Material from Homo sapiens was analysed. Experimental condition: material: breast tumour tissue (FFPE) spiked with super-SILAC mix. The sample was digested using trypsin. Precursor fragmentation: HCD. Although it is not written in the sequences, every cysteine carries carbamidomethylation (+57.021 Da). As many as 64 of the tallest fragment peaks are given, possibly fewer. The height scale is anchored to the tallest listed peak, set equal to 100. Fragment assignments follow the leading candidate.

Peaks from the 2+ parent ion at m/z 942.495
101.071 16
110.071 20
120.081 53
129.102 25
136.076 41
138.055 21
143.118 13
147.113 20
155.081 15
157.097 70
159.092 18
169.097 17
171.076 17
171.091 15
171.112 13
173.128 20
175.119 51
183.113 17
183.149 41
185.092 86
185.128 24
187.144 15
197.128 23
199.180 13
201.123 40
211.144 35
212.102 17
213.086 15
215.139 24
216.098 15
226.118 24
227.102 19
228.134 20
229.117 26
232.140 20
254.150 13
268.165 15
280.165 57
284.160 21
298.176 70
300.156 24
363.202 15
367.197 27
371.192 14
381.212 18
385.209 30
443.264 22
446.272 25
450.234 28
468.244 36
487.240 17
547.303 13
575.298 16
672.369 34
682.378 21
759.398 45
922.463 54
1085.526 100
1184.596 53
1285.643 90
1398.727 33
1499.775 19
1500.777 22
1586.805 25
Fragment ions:
175.119	y1
232.140	y2
446.272	y4
672.369	y6
759.398	y7
922.463	y8
1085.526	y9
1184.596	y10
1285.643	y11
1398.727	y12
1499.775	y13
1586.805	y14
185.092	b2
298.176	b3
385.209	b4
280.165	b3-H2O
367.197	b4-H2O
468.244	b5-H2O
682.378	b7-H2O
157.097	a2
143.118	int(IG-CO)
171.112	int(IG)
173.128	int(LS-CO)
183.113	int(LS-H2O)
183.149	int(PL-CO)
187.144	int(TL-CO)
197.128	int(TL-H2O)
201.123	int(LS)
211.144	int(PL)
215.139	int(TL)
227.102	int(PE)
136.076	imm(Y)
1500.777	y13 iso1
Best hit: SPLSTLTVYYSPETIGR - 0.99
Chemical formula: C85H134N20O28 | Theoretical neutral mass: 1882.9676 Da | Intensity explained: 68% | Organism: Homo sapiens | Neutral mass: 1882.975 Da